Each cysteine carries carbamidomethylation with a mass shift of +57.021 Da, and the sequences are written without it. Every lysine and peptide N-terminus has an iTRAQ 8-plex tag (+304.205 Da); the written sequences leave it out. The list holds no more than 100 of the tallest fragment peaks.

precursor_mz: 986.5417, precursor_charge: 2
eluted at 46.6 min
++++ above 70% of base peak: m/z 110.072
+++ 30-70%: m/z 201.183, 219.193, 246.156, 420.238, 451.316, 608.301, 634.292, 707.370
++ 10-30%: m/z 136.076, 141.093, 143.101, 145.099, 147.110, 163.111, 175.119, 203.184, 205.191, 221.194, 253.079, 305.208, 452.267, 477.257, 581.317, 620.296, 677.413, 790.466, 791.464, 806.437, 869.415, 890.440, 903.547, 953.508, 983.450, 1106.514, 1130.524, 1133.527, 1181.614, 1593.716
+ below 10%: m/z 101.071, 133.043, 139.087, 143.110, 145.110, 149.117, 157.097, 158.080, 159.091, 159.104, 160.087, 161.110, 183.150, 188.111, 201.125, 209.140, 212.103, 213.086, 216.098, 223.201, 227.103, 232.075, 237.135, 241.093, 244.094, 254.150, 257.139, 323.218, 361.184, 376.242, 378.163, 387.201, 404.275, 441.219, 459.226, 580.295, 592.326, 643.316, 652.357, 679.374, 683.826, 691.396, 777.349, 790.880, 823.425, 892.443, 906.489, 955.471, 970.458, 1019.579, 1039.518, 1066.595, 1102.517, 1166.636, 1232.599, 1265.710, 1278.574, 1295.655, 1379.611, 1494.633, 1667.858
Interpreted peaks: 451.316 -> y1, 677.413 -> y3, 791.464 -> y4, 906.489 -> y5, 1019.579 -> y6, 1166.636 -> y7, 1265.710 -> y8, 420.238 -> b1, 477.257 -> b2, 608.301 -> b3, 707.370 -> b4, 806.437 -> b5, 953.508 -> b6, 1066.595 -> b7, 1181.614 -> b8, 1295.655 -> b9, 679.374 -> a4
Candidate peptides:
* DGMVVFLDNPEK	very high, 99%
Mass error: +4.6 ppm
Intensity explained: 23%
Backbone bonds with an ion: 10 of 11
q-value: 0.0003
Source protein: COP9 signalosome complex subunit 3 (C7M84_020335, A0A423SCF5)
Residues: 357-368
Organism: Penaeus vannamei
Measured neutral mass: 1971.069 Da

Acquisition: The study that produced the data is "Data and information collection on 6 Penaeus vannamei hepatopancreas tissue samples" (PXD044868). The sample was sourced from Penaeus vannamei. Conditions of this sample: material: hepatopancreas; treatment: white spot syndrome virus infection; time: 12 h post infection. For digestion, trypsin was used. The instrument was Q Exactive HF.